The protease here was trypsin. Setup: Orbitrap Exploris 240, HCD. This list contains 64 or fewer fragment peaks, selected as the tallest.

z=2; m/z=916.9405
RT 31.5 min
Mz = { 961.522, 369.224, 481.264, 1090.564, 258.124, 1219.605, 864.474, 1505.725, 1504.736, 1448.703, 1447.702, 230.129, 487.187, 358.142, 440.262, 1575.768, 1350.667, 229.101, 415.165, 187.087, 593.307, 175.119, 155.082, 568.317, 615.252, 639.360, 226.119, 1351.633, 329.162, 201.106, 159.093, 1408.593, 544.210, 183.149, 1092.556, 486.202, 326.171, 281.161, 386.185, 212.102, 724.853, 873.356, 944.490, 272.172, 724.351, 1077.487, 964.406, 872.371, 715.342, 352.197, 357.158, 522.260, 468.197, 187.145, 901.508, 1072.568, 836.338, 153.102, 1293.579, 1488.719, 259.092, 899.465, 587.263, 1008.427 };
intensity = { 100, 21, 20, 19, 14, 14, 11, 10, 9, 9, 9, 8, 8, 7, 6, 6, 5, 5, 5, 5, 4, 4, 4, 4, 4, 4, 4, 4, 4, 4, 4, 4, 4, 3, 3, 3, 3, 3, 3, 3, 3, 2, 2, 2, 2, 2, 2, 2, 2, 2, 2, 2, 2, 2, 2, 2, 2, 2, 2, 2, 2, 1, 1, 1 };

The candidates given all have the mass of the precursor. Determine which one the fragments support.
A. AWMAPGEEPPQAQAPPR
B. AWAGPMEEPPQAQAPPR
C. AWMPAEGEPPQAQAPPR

The peptide is AWAGPMEEPPQAQAPPR (B).

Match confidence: 99%
Ions assigned:
| m/z | ion |
|---|---|
| 175.119 | y1 |
| 272.172 | y2 |
| 369.224 | y3 |
| 440.262 | y4 |
| 568.317 | y5 |
| 639.360 | y6 |
| 864.474 | y8 |
| 961.522 | y9 |
| 481.264 | y9++ |
| 1090.564 | y10 |
| 1219.605 | y11 |
| 1350.667 | y12 |
| 1447.702 | y13 |
| 724.351 | y13++ |
| 1504.736 | y14 |
| 1575.768 | y15 |
| 258.124 | b2 |
| 329.162 | b3 |
| 386.185 | b4 |
| 872.371 | b8 |
| 352.197 | y3-NH3 |
| 944.490 | y9-NH3 |
| 1072.568 | y10-H2O |
| 715.342 | y13-H2O++ |
| 230.129 | a2 |
| 155.082 | int. GP |
| 201.106 | int. PM-CO |
| 226.119 | int. PQ |
| 229.101 | int. PM |
| 259.092 | int. EE |
| 357.158 | int. AGPM |
| 358.142 | int. PME |
| 415.165 | int. GPME |
| 487.187 | int. PMEE |
| 593.307 | int. PPQAQA |
| 159.093 | immonium W |
| 724.853 | y13++ iso1 |
| 1448.703 | y13 iso1 |